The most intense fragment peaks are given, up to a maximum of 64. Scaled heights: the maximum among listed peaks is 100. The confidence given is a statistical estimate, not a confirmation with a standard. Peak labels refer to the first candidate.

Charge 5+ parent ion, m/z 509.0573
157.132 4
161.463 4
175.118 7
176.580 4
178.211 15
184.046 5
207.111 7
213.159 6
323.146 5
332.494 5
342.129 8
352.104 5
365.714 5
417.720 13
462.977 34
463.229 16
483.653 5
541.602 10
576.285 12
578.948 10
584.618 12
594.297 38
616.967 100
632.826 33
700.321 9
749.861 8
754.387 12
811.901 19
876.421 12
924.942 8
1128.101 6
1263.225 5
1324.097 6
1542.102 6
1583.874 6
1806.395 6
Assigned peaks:
* 175.118 = y1
* 632.826 = y11 2+
* 754.387 = y13 2+
* 811.901 = y14 2+
* 541.602 = y14 3+
* 876.421 = y15 2+
* 584.618 = y15 3+
* 924.942 = y16 2+
* 616.967 = y16 3+
* 594.297 = b7
* 576.285 = b7-H2O
* 323.146 = internal GGHA
* 342.129 = internal PED
Possible sequences:
1) TGGHAVAVPEDDKGLMTRSEMIAR [90%]
Modifications: none
Elemental formula: C105H177N33O36S2
Matched intensity: 59%
Backbone bonds with an ion: 7 of 23
Neutral mass: 2540.250 Da
Order taken from the database: T1-A7, D12-K13, G14-A23

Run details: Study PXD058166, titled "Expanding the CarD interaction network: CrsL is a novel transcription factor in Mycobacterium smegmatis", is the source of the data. The sample was obtained from Mycolicibacterium smegmatis. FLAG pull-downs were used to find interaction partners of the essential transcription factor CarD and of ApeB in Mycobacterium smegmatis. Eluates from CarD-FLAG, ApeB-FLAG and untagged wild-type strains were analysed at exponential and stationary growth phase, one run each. Recorded for this sample: material: cells; genotype: ApeB-FLAG; treatment: anhydrotetracycline induction; dose: 10 ng/mL anhydrotetracycline; time: stationary phase (24 h); medium: Middlebrook 7H9 with 0.2% glycerol and 0.05% Tween 80; extract: anti-FLAG immunoprecipitation eluate. The peptides come from proteins digested with trypsin. Instrument: Orbitrap Fusion Lumos, HCD.